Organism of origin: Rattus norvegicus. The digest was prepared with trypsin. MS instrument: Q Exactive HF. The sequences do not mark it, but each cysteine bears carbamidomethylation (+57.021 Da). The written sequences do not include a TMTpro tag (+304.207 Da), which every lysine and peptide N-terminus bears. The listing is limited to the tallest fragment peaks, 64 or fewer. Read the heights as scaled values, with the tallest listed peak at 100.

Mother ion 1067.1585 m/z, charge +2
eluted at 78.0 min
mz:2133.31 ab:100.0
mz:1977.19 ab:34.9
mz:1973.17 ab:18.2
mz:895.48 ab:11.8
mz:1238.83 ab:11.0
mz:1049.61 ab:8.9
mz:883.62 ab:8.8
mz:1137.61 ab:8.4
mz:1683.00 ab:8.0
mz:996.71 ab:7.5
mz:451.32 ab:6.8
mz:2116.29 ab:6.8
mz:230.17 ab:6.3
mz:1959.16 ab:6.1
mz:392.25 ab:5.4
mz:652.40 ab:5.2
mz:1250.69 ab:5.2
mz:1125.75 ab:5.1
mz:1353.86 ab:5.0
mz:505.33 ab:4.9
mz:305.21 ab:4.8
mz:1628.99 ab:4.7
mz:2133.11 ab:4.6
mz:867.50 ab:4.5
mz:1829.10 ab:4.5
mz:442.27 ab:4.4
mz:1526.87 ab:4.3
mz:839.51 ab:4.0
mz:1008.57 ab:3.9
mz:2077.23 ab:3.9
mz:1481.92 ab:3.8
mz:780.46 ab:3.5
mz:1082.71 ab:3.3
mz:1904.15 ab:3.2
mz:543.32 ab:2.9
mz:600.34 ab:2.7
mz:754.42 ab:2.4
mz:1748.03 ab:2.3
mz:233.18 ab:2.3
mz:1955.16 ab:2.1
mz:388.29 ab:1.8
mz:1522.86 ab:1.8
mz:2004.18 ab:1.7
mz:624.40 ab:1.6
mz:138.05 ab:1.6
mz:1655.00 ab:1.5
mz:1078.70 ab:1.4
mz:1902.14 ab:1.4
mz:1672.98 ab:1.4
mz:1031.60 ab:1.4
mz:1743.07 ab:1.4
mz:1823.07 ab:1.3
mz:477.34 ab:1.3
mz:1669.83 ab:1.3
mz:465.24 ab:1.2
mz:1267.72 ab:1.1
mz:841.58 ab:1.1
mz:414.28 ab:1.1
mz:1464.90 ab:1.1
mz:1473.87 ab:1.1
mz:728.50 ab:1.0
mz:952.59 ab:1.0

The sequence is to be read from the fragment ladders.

The precursor's neutral mass is 2132.302 Da, given m/z 1067.1585 and charge 2+.

Start at 19.018 (water plus a proton) and follow the y series from the C-terminus:
y1 451.32: +432.30 = K(+304.21)
y2 883.62: +432.30 = K(+304.21)
y3 996.71: +113.09 = L/I
y4 1125.75: +129.04 = E
y5 1238.83: +113.08 = L/I
y6 1353.86: +115.03 = D
y7 1481.92: +128.06 = Q
y8 1628.99: +147.07 = F
From the final y ion to the whole peptide (MH+): 504.32 = a gap consistent with L/I + S, or T + V, after taking off the terminal +304.21

b ions: N-terminus first, starting mass one proton (1.007):
b1 392.25: +391.24 = S with the terminal +304.21
b2 505.33: +113.08 = L/I
b3 652.40: +147.07 = F
b4 780.46: +128.06 = Q
b5 895.48: +115.02 = D
b6 1008.57: +113.09 = L/I
b7 1137.61: +129.04 = E
b8 1250.69: +113.08 = L/I
b9 1683.00: +432.31 = K(+304.21)
Final b -> MH+ less water: 432.30 = K(+304.21)

The peptide assignment is SLFQDLELKK, for which the calculated mass is 2132.303 Da. The steps do not tell L from I, so the letters chosen there are not shown by the ladders.

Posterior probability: 0.99
Fragment assignments: p (2133.31), b_5 (895.48), y_5 (1238.83), y_2 (883.62), b_7 (1137.61), b_9 (1683.00), y_3 (996.71), y_1 (451.32), b_1 (392.25), b_3 (652.40), b_8 (1250.69), y_4 (1125.75), y_6 (1353.86), b_2 (505.33), whole tag (305.21), y_8 (1628.99), b_6 (1008.57), y_7 (1481.92), b_4 (780.46), a_3 (624.40), a_9 (1655.00), a_2 (477.34), y_7-NH3 (1464.90)